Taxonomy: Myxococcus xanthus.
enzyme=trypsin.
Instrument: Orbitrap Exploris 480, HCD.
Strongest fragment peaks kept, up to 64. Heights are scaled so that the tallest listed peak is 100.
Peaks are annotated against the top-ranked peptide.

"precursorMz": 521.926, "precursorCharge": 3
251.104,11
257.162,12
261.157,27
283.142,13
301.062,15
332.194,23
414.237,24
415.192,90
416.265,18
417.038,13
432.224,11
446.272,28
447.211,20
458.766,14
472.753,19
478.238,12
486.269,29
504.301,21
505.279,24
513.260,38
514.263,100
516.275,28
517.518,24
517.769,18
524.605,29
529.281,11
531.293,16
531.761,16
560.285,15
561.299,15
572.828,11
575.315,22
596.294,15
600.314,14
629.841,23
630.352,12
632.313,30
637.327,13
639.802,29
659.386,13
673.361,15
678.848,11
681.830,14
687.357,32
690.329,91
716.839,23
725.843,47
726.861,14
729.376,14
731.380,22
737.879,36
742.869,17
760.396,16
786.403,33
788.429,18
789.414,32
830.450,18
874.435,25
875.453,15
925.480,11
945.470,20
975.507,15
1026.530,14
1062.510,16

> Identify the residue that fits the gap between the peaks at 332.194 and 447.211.
Between the peaks lies a gap of 115.017, matching asparagine (N) with deamidation, for which the residue mass is 115.027.

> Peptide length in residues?
14 amino acid residues.

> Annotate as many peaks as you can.
332.194 -> y3, 447.211 -> y4, 575.315 -> y5, 690.329 -> y6, 789.414 -> y7, 975.507 -> y8, 1062.510 -> y9, 531.761 -> y9++, 596.294 -> y10++, 639.802 -> y11++, 725.843 -> y13++, 874.435 -> b8, 257.162 -> y2-H2O, 716.839 -> y13-H2O++, 529.281 -> WVDK internal

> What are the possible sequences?
1. IATSESWVDKN[Deamidated]GQK | 0.99